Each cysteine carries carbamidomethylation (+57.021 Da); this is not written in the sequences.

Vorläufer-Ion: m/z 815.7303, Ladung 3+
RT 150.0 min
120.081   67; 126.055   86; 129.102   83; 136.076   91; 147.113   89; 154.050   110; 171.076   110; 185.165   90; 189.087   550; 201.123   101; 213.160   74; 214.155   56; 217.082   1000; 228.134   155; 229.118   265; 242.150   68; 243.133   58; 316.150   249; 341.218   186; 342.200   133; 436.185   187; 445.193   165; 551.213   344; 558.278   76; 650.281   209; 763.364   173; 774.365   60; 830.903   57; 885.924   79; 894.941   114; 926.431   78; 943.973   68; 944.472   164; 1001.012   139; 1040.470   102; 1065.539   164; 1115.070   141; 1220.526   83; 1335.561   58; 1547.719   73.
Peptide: SEVELVQIVIDGVNYLVDCEK and an aluminium ion in place of three protons (+23.958 Da), position not fixed by the fragments (90%)
Source protein: Creatine kinase S-type, mitochondrial (Ckmt2, Q6P8J7) | Residues: 379-399 | Organism: Mus musculus | Observed mass: 2444.169 Da
Interpreted peaks: 147.11 y1 | 436.19 y3 | 551.21 y4 | 650.28 y5 | 763.36 y6 | 926.43 y7 | 1040.47 y8 | 1335.56 y11 | 1547.72 y13 | 774.37 y13^2 | 830.90 y14^2 | 894.94 y15^2 | 944.47 y16^2 | 1001.01 y17^2 | 1065.54 y18^2 | 1115.07 y19^2 | 217.08 b2 | 316.15 b3 | 445.19 b4 | 558.28 b5 | 129.10 y1-H2O | 885.92 y15-H2O^2 | 189.09 a2 | 185.17 int LV-CO | 201.12 int EV-CO | 213.16 int LV | 214.16 int QI-CO | 228.13 int VQ | 229.12 int EV | 242.15 int QI | 243.13 int EL | 341.22 int LVQ | 342.20 int VEL | 136.08 imm(Y)

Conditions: Species sampled: Mus musculus. Sample conditions: genotype: wild type; material: heart; extract: integral membrane fraction (carbonate-extracted); time: adult. The digestion used trypsin.